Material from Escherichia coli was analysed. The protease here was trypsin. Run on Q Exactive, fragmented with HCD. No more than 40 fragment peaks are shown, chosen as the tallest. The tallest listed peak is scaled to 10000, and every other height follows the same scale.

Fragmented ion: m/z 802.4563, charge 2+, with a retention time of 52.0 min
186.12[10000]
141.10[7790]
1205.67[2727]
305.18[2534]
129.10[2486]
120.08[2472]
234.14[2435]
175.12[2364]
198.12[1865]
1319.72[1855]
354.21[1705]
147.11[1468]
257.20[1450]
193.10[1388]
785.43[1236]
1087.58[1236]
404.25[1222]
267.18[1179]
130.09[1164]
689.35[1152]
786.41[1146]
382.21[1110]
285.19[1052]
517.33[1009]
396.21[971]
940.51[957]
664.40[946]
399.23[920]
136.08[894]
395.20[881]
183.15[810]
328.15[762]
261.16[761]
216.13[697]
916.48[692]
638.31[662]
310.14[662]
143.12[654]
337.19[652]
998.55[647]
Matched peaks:
- y1 +K, 147.11
- y2 +S, 234.14
- y3 +A, 305.18
- y4 +V, 404.25
- y5 +L, 517.33
- y6 +F, 664.40
- y11, 1205.67
- y12 +N, 1319.72
- b1 +(cam)-K, 186.12
- b2 +V, 285.19
- b3 +N, 399.23
- b8, 940.51
- b9 +F, 1087.58
- y1-H2O, 129.10
- y1-NH3, 130.09
- y2-H2O, 216.13
- b2-H2O, 267.18
- b3-NH3, 382.21
- a2, 257.20
- internal LF, 261.16
- internal PET-H2O, 310.14
- internal PET, 328.15
- internal PETTLF, 689.35
- immonium F, 120.08
Assignment: (cam)-KVNPETTLFLVASK (fair) / K(cam)VNPETTLFLVASK (speculative)
Protein match: Glucose-6-phosphate isomerase (pgi, P0A6T2); Neutral mass: 1602.898 Da